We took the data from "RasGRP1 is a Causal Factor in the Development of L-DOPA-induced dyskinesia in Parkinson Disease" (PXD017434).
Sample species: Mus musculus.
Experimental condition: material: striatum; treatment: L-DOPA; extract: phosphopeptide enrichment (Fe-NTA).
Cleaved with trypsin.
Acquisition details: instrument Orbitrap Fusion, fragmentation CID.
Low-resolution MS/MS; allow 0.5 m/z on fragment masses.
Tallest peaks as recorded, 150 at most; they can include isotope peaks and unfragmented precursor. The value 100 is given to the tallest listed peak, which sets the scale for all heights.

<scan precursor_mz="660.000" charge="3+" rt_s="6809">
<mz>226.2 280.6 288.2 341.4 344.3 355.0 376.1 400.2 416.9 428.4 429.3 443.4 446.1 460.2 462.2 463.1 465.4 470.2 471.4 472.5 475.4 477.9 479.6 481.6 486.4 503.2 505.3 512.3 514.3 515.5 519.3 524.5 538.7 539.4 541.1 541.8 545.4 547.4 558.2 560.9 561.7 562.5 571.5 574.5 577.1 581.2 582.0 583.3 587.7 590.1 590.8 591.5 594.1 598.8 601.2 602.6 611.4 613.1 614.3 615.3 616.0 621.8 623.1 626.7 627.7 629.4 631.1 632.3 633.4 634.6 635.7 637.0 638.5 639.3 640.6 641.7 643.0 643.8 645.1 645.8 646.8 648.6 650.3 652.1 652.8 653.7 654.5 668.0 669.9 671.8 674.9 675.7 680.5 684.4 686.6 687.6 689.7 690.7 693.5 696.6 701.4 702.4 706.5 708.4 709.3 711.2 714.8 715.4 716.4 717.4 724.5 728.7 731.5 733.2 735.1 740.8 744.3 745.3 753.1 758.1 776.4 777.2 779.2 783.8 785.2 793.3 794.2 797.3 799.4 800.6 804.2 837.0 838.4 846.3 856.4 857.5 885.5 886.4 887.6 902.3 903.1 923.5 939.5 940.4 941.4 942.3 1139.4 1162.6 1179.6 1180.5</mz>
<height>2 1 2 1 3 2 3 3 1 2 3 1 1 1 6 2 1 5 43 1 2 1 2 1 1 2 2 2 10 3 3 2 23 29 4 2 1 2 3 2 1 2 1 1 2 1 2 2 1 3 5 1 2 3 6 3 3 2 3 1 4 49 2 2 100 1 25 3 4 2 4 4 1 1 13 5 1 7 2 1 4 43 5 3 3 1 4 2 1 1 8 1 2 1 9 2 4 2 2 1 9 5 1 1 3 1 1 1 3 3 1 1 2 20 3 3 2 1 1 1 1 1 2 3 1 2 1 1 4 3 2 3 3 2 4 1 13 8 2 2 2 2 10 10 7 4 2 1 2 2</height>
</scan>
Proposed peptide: [+229.1629]-TLNQLGT[+79.9663]PQDSPELR
P(correct): 0.99
Other candidates: none close
Backbone bonds with an ion: 9 of 14 | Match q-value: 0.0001 | Protein: Syntaxin-7 (Stx7, O70439) | Protein's organism: Mus musculus | Measured neutral mass: 1976.978 Da | Order not shown by the fragments: T1-N3, P8-Q9, P12-E13, L14-R15
Fragment assignments: y2 (288.2); y4 (514.3); y5 (601.2); y6 (716.4); y8++ (471.4); y11++ (646.8); b3 (558.2); b4 (686.6); b5 (799.4); b6 (856.4); b11++ (733.2); b6-H2O (838.4); b7-H3PO4 (939.5); b10-H3PO4++ (640.6); parent-H3PO4+++ (627.7); b4 iso1 (687.6); b6 iso1 (857.5)